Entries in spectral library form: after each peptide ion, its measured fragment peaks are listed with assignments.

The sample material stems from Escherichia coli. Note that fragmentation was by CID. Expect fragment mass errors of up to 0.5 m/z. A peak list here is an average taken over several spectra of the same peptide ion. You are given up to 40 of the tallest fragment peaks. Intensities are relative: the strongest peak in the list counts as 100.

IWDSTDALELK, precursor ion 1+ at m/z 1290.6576
	[502.40, 15%] = y4
	[573.40, 67%] = y5
	[581.20, 14%]
	[585.30, 10%] = b5-H2O
	[599.20, 16%]
	[603.30, 10%] = b5
	[617.30, 10%]
	[688.40, 16%] = y6
	[694.30, 16%]
	[712.20, 15%]
	[714.30, 11%]
	[730.40, 13%]
	[732.30, 11%]
	[744.30, 12%]
	[753.40, 13%]
	[771.40, 17%] = y7-H2O or b7-H2O
	[789.30, 31%] = b7
	[809.40, 11%]
	[827.30, 14%]
	[845.40, 19%]
	[857.40, 13%]
	[866.40, 13%]
	[876.40, 100%] = y8
	[882.40, 11%]
	[884.40, 18%] = b8-H2O
	[900.30, 15%]
	[902.40, 25%] = b8
	[918.30, 16%]
	[986.40, 11%]
	[991.50, 34%] = y9
	[995.30, 27%]
	[1013.30, 42%] = b9-H2O
	[1014.40, 11%] = b9-H2O iso1
	[1031.40, 62%] = b9
	[1126.40, 20%]
	[1144.40, 36%] = b10
	[1177.60, 11%] = y10
	[1254.60, 19%]
	[1272.60, 69%] = precursor-H2O
	[1273.60, 23%]
Est. probability: 0.99

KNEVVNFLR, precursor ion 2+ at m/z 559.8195
	[310.10, 3%]
	[355.20, 5%] = b3-NH3
	[424.60, 3%]
	[435.50, 6%]
	[436.40, 3%]
	[443.30, 4%] = a4
	[454.40, 8%]
	[460.50, 3%]
	[466.00, 3%]
	[471.50, 6%]
	[529.00, 5%]
	[531.60, 6%]
	[532.30, 5%] = y4-NH3
	[533.20, 7%]
	[534.30, 4%]
	[542.50, 6%]
	[543.10, 7%]
	[549.40, 20%] = y4
	[551.30, 100%] = precursor-H2O++
	[552.50, 25%]
	[648.40, 42%] = y5
	[649.40, 12%] = y5 iso1
	[672.60, 4%]
	[702.50, 3%]
	[720.00, 3%]
	[747.40, 27%] = y6
	[748.50, 10%] = y6 iso1
	[799.70, 3%]
	[876.50, 30%] = y7
	[877.50, 14%] = y7 iso1
	[888.60, 4%]
	[930.50, 25%]
	[944.50, 5%] = b8
	[945.70, 5%]
	[972.60, 6%] = y8-H2O
	[990.50, 83%] = y8
	[991.60, 31%] = y8 iso1
	[992.70, 11%]
	[1001.60, 5%]
	[1002.70, 3%]
Est. probability: 0.99